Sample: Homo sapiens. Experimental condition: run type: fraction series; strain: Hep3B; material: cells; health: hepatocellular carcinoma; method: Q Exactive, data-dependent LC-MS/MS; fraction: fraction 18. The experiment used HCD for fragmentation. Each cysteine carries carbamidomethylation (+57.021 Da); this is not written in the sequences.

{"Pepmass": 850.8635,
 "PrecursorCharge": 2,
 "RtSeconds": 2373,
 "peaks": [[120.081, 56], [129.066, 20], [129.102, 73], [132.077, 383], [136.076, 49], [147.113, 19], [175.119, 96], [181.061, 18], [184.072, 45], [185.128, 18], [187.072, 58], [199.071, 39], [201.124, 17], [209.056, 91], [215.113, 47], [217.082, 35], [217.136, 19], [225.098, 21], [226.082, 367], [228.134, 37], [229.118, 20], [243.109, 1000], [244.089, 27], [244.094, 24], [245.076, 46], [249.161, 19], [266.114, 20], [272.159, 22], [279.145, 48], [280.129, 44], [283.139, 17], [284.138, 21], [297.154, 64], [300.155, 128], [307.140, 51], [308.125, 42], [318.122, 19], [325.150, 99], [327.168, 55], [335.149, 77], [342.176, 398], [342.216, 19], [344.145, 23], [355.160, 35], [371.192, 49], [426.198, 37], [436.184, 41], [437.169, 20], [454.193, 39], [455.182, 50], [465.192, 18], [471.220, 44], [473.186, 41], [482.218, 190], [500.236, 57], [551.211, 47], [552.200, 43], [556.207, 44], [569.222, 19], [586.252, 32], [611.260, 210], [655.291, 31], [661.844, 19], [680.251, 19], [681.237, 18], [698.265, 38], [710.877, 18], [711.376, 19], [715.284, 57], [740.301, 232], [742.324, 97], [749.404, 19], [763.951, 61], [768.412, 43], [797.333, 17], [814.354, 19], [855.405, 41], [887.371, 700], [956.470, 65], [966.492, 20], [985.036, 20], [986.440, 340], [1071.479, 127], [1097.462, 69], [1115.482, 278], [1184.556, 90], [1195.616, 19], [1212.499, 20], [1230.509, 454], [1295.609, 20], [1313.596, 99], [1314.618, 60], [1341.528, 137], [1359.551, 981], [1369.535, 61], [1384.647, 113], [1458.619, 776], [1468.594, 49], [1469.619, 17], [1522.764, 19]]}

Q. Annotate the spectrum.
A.
y1: 175.119
y2: 335.149
y3: 482.218
y4: 611.260
y5: 740.301
y6: 887.371
y7: 986.440
y8: 1115.482
y9: 1230.509
y10: 1359.551
y11: 1458.619
b2: 243.109
b3: 342.176
b4: 471.220
b5: 586.252
b6: 715.284
b7: 814.354
y2-NH3: 318.122
y3-NH3: 465.192
y8-H2O: 1097.462
y9-H2O: 1212.499
y10-H2O: 1341.528
b2-H2O: 225.098
b2-NH3: 226.082
b3-NH3: 325.150
b4-NH3: 454.193
b5-NH3: 569.222
b6-NH3: 698.265
b7-NH3: 797.333
a2: 215.113
internal VE-CO: 201.124
internal ED-CO: 217.082
internal QV: 228.134
internal VE: 229.118
internal ED: 245.076
internal VED: 344.145
internal VEDE: 473.186
immonium F: 120.081

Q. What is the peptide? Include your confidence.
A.
1. NQVEDEVFEEFCR: very strong

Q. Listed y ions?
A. y1, y2, y3, y4, y5, y6, y7, y8, y9, y10 and y11.